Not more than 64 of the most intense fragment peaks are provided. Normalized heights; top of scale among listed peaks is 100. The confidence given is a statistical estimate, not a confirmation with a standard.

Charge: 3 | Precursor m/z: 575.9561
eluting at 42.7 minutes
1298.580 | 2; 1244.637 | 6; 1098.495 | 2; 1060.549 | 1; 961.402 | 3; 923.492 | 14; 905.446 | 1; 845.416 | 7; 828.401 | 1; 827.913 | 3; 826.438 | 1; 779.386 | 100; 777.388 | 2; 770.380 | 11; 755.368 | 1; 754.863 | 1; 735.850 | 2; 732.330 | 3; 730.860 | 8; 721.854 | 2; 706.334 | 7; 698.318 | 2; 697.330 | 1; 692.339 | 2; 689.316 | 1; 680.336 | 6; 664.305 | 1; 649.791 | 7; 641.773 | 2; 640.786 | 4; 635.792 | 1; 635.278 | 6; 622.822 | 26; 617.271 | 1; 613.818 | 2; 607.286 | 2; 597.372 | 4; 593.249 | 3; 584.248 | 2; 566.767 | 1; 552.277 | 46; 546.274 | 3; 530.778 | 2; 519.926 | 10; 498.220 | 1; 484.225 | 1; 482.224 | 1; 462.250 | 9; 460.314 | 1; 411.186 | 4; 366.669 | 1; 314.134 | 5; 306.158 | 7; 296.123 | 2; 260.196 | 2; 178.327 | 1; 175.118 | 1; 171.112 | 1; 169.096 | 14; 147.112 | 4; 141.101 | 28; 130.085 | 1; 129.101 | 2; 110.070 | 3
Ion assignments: 147.112 is y1 +K; 260.196 is y2 +I; 460.314 is y4 +SL; 597.372 is y5 +H; 826.438 is y7 +ND; 923.492 is y8 +P; 462.250 is y8++; 1060.549 is y9 +H; 530.778 is y9++; 1244.637 is y11 +PS; 622.822 is y11++; 680.336 is y12++ +D; 730.860 is y13++ +T; 779.386 is y14++ +P; 519.926 is y14+++; 827.913 is y15++ +P; 552.277 is y15+++; 169.096 is b2 +AP; 482.224 is b5 +PTD; 129.101 is y1-H2O; 130.085 is y1-NH3; 613.818 is y11-H2O++; 721.854 is y13-H2O++; 770.380 is y14-H2O++; 141.101 is a2; 296.123 is int(PTD-H2O); 314.134 is int(PTD); 411.186 is int(PPTD); 498.220 is int(PTDPS); 635.278 is int(PTDPSH); 664.305 is int(PNDHSL); 110.070 is Imm-H
Top hit: APPTDPSHPNDHSLIK (near certain)
Modified residues: none
Molecular formula: C75H116N22O25
Mass error: -1.0 ppm
Share of listed intensity explained: 81%
Bond coverage: 12 of 15
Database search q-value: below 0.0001
Protein match: Methylthioribulose-1-phosphate dehydratase (MDE1, A0A061AKI3)
Location: 4-19
Observed mass: 1724.846 Da
Termini: one end was not made by the enzyme

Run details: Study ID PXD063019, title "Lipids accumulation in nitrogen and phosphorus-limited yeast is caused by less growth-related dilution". Organisms in this study: Yarrowia lipolytica and Rhodotorula toruloides. Experimental condition: strain: IFO0880; material: cells; method: label-free data-dependent acquisition, Orbitrap Fusion Lumos. Digest: trypsin. Ions fragmented via HCD.